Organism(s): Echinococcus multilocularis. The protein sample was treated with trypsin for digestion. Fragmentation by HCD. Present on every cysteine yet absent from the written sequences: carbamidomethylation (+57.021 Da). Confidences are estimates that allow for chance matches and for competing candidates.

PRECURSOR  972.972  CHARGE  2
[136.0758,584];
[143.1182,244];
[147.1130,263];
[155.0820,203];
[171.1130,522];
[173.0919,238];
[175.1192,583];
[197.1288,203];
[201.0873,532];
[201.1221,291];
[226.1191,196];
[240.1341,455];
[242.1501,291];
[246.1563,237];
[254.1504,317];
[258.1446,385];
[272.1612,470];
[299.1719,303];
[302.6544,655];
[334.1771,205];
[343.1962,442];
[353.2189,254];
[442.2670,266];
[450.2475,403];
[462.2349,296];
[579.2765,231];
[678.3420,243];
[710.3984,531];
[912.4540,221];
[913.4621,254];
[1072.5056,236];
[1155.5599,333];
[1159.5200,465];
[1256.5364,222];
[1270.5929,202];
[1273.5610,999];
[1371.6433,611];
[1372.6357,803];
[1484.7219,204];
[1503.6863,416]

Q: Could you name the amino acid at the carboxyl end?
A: R (arginine).

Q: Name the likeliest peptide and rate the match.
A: VASLAMVNSCSDFLGFAR, 99%

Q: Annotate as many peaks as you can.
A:
y1	175.1192
y2	246.1563
y4	450.2475
y6	710.3984
y8	912.4540
y10	1159.5200
y11	1273.5610
y12	1372.6357
y13	1503.6863
b2	171.1130
b3	258.1446
b5	442.2670
y11-NH3	1256.5364
b3-H2O	240.1341
b4-H2O	353.2189
a2	143.1182
internal-SL	201.1221
internal-ASL-H2O	254.1504
internal-ASL	272.1612
internal-ASLA	343.1962
y8 isotope	913.4621
Likely also present: YGIQITDSQYVVLCMR (2+, m/z 973.48): b3 334.1771, b4 462.2349, y4 579.2765, y5 678.3420, y9 1155.5599, y10 1270.5929, y11 1371.6433, y12 1484.7219